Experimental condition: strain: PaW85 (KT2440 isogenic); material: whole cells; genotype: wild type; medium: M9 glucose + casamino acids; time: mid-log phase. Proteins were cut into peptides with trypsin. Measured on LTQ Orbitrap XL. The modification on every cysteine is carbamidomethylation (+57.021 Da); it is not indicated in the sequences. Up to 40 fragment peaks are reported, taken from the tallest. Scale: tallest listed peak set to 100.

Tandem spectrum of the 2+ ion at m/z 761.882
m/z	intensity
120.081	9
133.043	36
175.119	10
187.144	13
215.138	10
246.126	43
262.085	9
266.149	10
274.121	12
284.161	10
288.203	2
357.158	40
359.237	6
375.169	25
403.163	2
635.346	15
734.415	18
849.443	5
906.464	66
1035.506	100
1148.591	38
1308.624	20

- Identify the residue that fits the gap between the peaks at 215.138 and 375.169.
  Taking the difference yields 160.031, in agreement with cysteine (C) with carbamidomethylation, residue mass 160.031.

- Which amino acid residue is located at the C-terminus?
  Arginine, symbol R.

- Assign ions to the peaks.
  175.119 y1
288.203 y2
359.237 y3
635.346 y5
734.415 y6
849.443 y7
906.464 y8
1035.506 y9
1148.591 y10
1308.624 y11
215.138 b2
375.169 b3
357.158 b3-H2O
187.144 a2
246.126 int. CI-CO
262.085 int. TC
274.121 int. CI
403.163 int. CIE
120.081 Imm-F
133.043 Imm-C(cam)

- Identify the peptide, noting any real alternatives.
  - LTCIEGDVFEALR [high, 99%]

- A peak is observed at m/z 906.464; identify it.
  The identity of the m/z 906.464 peak is y8: the last 8 residues (GDVFEALR), charge 1+.